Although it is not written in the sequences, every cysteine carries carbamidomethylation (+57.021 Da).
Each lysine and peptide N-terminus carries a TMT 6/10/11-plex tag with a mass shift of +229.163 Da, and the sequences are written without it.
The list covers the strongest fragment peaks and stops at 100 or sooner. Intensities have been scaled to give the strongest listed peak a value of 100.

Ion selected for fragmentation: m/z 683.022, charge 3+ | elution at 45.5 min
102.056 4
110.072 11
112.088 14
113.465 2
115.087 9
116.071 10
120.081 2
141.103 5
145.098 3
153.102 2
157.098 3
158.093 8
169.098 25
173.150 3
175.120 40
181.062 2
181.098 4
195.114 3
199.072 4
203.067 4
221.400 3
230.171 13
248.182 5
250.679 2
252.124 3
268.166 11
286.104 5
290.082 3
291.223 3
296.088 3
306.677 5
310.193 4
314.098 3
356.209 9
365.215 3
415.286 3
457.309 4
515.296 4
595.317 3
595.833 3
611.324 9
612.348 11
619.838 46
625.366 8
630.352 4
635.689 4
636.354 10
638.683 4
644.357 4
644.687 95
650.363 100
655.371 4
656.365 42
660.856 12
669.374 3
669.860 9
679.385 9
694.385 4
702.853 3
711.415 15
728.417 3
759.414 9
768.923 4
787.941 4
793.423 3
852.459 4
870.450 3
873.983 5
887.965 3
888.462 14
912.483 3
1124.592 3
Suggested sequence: ARANS[+79.9663]PPREFPPATAR 0.99
Chemical formula: C83[13C]4H141N27[15N]O27P; Calculated monoisotopic mass: 2046.0363 Da; Intensity explained: 52%; Cleavages seen: 7 of 15; Source protein: Proteasome inhibitor PI31 subunit (Psmf1, Q8BHL8); Location: 149-164; Organism: Mus musculus; Observed mass: 2046.044 Da
Annotated peaks: 102.056 = imm E | 112.088 = imm R-NH3 | 120.081 = imm F | 141.103 = int(PA-CO) | 158.093 = y1-NH3 | 169.098 = int(PA) | 175.120 = y1 | 195.114 = int(PP) | 230.171 = tag ion | 306.677 = y6(2+) | 356.209 = b5-H3PO4(2+) | 457.309 = b2 | 515.296 = y5 | 595.317 = y6-NH3 | 595.833 = b9-H3PO4(2+) | 611.324 = y11-NH3(2+) | 612.348 = y6 | 619.838 = y11(2+) | 625.366 = b4-NH3 | 650.363 = p-H3PO4(3+) | 669.374 = b10-H3PO4(2+) | 711.415 = b5-H3PO4 | 759.414 = y7 | 852.459 = b14-H3PO4(2+) | 870.450 = y8-H2O | 888.462 = y8 | 1124.592 = y10-NH3

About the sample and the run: organism=Mus musculus. Sample details: method: TMT labelled, phosphopeptide enrichment, LC-MS/MS. The proteins had been digested by trypsin. Fragmentation = HCD.